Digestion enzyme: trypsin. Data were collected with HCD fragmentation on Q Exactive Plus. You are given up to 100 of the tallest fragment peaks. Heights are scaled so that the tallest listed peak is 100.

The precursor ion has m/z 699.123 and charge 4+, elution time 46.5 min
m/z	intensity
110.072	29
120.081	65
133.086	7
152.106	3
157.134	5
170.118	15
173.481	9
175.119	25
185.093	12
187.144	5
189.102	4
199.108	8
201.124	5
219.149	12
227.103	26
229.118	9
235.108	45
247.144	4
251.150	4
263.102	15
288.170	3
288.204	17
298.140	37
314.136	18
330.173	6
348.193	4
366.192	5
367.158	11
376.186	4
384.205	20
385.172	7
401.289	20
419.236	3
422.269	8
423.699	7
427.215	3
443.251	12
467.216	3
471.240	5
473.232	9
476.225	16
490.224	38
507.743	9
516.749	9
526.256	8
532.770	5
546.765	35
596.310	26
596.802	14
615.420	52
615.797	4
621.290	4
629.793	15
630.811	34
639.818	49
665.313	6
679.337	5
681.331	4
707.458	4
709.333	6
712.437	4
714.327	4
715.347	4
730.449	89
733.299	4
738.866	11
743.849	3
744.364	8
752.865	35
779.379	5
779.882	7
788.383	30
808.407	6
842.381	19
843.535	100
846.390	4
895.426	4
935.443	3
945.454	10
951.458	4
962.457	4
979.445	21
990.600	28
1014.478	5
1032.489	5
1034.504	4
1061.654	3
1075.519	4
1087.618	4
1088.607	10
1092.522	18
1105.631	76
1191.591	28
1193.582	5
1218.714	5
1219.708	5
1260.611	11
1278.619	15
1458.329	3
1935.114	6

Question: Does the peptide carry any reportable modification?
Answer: Yes, it is modified: hydroxyisobutyrylation on K20.

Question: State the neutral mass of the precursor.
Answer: With 1.00728 as the proton mass, (m/z − 1.00728) × 4 = 2792.463 Da.

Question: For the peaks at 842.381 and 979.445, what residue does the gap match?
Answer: The match is histidine (H): gap 137.064, residue mass 137.059.

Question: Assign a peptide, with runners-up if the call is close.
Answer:
- FVHSENQHLVSPEALDFLDK[+86.0368]LLR (fairly confident)

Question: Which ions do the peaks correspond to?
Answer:
110.072  immonium H
120.081  immonium F
175.119  y1
185.093  int. SP
199.108  int. PE-28
201.124  int. LD-28
219.149  a2
227.103  int. PE
229.118  int. LD
235.108  int. DF-28
247.144  b2
251.150  int. HL
263.102  int. DF
288.204  y2
298.140  int. PEA
314.136  int. SPE
366.192  b3-18
376.186  int. LDF
384.205  b3
385.172  int. SPEA
401.289  y3
422.269  y6^2+
443.251  int. LDK[+86.0368]
471.240  b4
490.224  b8^2+
526.256  int. PEALD
546.765  b9^2+
615.420  y4
630.811  b11-18^2+
639.818  b11^2+
679.337  b12-18^2+
712.437  y5-18
714.327  b6
730.449  y5
752.865  b13^2+
779.379  b14-18^2+
779.882  b14-18^2+ 13C
788.383  b14^2+
842.381  b7
843.535  y6
979.445  b8
990.600  y7
1087.618  y8-18
1088.607  y8-17
1092.522  b9
1105.631  y8
1191.591  b10
1218.714  y9
1219.708  y9 13C
1260.611  b11-18
1278.619  b11

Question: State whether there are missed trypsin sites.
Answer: None were missed.

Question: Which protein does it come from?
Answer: Casein kinase II subunit alpha (Csnk2a1, Q60737), residues 284 to 306.

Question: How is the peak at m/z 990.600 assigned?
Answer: Assignment for m/z 990.600: y7, i.e. the last 7 residues (FLDKLLR), charge 1+.